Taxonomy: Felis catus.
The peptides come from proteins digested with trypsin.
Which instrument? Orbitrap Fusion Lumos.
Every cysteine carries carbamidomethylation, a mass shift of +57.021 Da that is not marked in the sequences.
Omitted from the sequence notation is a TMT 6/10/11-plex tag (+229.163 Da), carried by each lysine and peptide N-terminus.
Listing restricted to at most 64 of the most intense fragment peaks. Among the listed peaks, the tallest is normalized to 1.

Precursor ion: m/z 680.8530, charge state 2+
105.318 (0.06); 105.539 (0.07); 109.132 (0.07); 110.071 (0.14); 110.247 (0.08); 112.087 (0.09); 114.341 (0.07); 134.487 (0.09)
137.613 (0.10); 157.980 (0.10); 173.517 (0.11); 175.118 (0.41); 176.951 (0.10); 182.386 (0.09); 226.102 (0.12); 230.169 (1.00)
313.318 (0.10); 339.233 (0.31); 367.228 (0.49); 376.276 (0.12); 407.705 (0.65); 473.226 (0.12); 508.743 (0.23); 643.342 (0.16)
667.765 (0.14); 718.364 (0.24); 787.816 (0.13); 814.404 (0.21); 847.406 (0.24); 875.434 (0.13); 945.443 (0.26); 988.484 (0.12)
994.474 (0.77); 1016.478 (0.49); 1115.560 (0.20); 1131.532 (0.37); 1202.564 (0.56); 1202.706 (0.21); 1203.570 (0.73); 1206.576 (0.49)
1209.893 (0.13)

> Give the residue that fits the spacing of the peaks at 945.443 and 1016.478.
Subtraction gives 71.035, which matches the residue mass of alanine (A) (71.037).

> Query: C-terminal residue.
R (arginine).

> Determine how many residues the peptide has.
The peptide is 10 residues long.

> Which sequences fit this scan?
HFENGMAVAR
How sure: 99%

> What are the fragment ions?
110.071 is imm H; 112.087 is imm R-NH3; 175.118 is y1; 230.169 is whole tag; 339.233 is a1; 367.228 is b1; 407.705 is b5++; 473.226 is b6++; 508.743 is b7++; 643.342 is b3; 718.364 is y7; 814.404 is b5; 847.406 is y8; 945.443 is b6; 988.484 is a7; 994.474 is y9; 1016.478 is b7

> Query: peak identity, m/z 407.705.
Ion: b5++. m/z: 407.705. Corresponds to the first 5 residues (HFENG), charge 2+.